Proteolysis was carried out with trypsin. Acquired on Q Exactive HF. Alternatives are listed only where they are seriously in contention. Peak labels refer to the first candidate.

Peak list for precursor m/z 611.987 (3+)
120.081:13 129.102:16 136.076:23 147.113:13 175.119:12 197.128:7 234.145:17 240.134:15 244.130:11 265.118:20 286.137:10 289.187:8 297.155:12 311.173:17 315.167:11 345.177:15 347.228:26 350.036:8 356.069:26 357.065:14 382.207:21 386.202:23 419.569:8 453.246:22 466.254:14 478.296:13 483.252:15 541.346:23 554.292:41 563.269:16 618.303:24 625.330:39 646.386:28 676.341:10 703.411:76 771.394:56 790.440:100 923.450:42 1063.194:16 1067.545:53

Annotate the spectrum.
mz,ion
147.113,y1 +K
478.296,y4 +FAI
646.386,y6 +PA
703.411,y7 +G
790.440,y8 +S
1067.545,y11 +GGY
676.341,y15++
244.130,b3 +TAA
315.167,b4 +A
386.202,b5 +A
483.252,b6 +P
554.292,b7 +A
625.330,b8 +A
129.102,y1-H2O
297.155,b4-H2O
240.134,int. AAP
311.173,int. AAAP
382.207,int. PAAAA
120.081,Imm-F
136.076,Imm-Y

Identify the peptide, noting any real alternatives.
TAAAAPAAAAGGYSGPAFAIK (firm)

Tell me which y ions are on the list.
y1, y4, y6, y7, y8, y11 and y15.

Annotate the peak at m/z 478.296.
Peak at m/z 478.296, assigned y4: the last 4 residues (FAIK), charge 1+.

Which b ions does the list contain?
b3, b4, b5, b6, b7 and b8.

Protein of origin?
Phosphoglycerate dehydrogenase (CHLRE_07g344550v5, A0A2K3DKU5), residues 72 to 92.